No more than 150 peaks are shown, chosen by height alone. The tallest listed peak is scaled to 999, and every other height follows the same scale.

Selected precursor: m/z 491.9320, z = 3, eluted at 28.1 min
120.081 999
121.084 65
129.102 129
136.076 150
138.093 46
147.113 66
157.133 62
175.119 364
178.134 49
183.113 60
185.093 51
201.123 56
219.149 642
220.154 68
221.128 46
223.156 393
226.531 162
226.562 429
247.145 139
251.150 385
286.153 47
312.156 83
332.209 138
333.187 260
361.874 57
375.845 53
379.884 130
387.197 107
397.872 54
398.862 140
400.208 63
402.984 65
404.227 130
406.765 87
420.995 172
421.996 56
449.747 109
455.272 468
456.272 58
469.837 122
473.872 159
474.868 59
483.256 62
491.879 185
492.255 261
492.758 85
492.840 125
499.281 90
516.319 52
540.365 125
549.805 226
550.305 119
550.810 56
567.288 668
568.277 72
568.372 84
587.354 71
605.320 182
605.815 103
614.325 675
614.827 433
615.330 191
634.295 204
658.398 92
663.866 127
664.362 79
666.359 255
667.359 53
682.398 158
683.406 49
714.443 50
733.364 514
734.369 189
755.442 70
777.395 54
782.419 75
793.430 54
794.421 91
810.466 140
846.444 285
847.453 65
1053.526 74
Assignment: FVETVVAQGRPDR
Estimated probability: 0.99
PTMs: none | Formula: C64H104N20O20 | Monoisotopic mass: 1472.7736 Da | Precursor error: +0.4 ppm | Matched intensity: 35% | From protein: Fatty acid synthase subunit alpha (FOMPIDRAFT_96274, S8EEG1) | Location: 1607-1619 | Order taken from the database: A7-R10, P11-D12
Annotated peaks: imm F (120.08); imm F 13C (121.08); y1 (175.12); a2 (219.15); a2 13C (220.15); b2 (247.15); y3 (387.20); y7++ (400.21); y8++ (449.75); y9++ (499.28); y10++ (549.81); y10++ 13C (550.31); y10++ 13C2 (550.81); y11-H2O++ (605.32); y11++ (614.33); y11++ 13C (614.83); y11++ 13C2 (615.33); y12++ (663.87); y12++ 13C (664.36)
Probably mixed in: RLANINQVYTQR/3 at m/z 492.61, with y3 (404.23); b4 (455.27); y4 (567.29); y5 (666.36); b6 (682.40); y6 (794.42)

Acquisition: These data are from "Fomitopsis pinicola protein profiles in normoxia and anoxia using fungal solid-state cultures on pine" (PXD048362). Sampled organism(s): Fomitopsis pinicola. Proteolytic enzyme: trypsin. Recorded on Orbitrap Exploris 480.